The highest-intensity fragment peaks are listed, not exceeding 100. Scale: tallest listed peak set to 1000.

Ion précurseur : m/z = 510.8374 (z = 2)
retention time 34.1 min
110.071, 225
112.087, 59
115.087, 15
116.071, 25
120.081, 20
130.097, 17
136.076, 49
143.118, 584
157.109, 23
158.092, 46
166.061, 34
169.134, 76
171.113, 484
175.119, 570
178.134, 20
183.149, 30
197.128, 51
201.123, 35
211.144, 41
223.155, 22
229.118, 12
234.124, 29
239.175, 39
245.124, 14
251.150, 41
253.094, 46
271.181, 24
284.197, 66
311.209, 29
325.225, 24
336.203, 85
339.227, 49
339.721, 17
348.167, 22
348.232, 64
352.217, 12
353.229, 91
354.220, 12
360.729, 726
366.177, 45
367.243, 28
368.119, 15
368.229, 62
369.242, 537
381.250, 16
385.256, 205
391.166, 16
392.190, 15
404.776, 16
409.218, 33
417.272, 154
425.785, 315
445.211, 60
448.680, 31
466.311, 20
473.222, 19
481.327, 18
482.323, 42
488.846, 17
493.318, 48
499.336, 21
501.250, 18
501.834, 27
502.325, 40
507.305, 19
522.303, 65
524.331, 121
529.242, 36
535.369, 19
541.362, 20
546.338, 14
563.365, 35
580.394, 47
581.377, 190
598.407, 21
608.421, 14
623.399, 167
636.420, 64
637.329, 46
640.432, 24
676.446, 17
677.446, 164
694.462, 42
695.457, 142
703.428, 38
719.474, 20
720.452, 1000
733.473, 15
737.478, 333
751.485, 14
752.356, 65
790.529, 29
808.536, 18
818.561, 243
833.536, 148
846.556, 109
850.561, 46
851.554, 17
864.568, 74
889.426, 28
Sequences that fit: {"GILPVRPLR": "almost certain"}
Modifications: none | Formula: C47H85N15O10 | Monoisotopic mass: 1019.6604 Da | Matched intensity: 73% | Bonds covered: 8 of 8 | Measured neutral mass: 1019.660 Da | Residues the ladder does not order: none
What each peak is: [(112.087, "imm R-NH3"), (143.118, "a2"), (157.109, "y1-H2O"), (158.092, "y1-NH3"), (169.134, "int. PV-CO"), (171.113, "b2"), (175.119, "y1"), (183.149, "int. LP-CO"), (197.128, "int. PV"), (211.144, "int. LP"), (271.181, "y4++"), (284.197, "b3"), (353.229, "int. PVR"), (360.729, "y6-NH3++"), (367.243, "b7++"), (368.229, "y3-NH3"), (369.242, "y6++"), (381.250, "b4"), (385.256, "y3"), (417.272, "y7-NH3++"), (425.785, "y7++"), (466.311, "int. LPVR"), (482.323, "y8++"), (501.834, "precursor-H2O++"), (502.325, "precursor-NH3++"), (524.331, "y4-NH3"), (541.362, "y4"), (563.365, "int. PVRPL"), (608.421, "a6"), (623.399, "y5-NH3"), (636.420, "b6"), (640.432, "y5"), (720.452, "y6-NH3"), (733.473, "b7"), (737.478, "y6"), (818.561, "a8"), (833.536, "y7-NH3"), (846.556, "b8"), (850.561, "y7")]

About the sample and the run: Sample details: run type: standard. Precursor fragmentation: HCD. Origin: chemical peptide synthesis.